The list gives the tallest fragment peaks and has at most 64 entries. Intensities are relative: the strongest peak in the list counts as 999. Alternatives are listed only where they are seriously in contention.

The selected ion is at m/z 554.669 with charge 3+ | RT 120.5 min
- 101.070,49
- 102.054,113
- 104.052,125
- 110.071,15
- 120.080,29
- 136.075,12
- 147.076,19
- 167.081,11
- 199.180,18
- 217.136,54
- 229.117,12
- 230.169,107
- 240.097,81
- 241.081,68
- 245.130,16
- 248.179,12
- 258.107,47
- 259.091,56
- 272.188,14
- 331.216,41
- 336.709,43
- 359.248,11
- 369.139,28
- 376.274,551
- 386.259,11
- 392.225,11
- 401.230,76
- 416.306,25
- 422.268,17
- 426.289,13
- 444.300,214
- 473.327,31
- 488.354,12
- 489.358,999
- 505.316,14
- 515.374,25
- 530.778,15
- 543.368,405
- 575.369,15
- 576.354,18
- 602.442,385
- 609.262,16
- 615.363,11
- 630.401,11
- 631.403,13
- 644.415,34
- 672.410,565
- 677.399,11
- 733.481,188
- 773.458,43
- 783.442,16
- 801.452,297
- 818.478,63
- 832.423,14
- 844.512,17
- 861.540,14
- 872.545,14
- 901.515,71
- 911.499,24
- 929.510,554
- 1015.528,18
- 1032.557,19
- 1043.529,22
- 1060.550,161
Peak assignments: 376.274: y1, 489.358: y2, 602.442: y3, 733.481: y4, 861.540: y5, 331.216: b1, 444.300: b2, 543.368: b3, 672.410: b4, 801.452: b5, 929.510: b6, 1060.550: b7, 359.248: y1-17, 844.512: y5-17, 426.289: b2-18, 783.442: b5-18, 911.499: b6-18, 1043.529: b7-17, 416.306: a2, 515.374: a3, 644.415: a4, 773.458: a5, 901.515: a6, 1032.557: a7, 217.136: MI-28 internal, 229.117: VE internal, 240.097: EQ-18 internal, 241.081: EE-18 internal, 245.130: MI internal, 258.107: EQ internal, 259.091: EE internal, 101.070: Q immonium, 102.054: E immonium, 104.052: M immonium, 230.169: tag ion
Candidate: (tmt)-TIVEEQMILK(tmt)
Certainty: 99%
Runners-up: none
Calculated mass: 1660.9839 Da
Bond coverage: 9 of 9
Protein match: Acyl-CoA dehydrogenase family member 9 (ACAD9, A0ABI7WV79)
Position in protein: 522-531
Neutral mass: 1660.985 Da
Residues whose order the peaks leave open: none

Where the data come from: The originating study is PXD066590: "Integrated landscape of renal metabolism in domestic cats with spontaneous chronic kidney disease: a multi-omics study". In terms of species, the sample is from Felis catus. The proteins had been digested by trypsin. Mass spectrometer used: Orbitrap Fusion Lumos.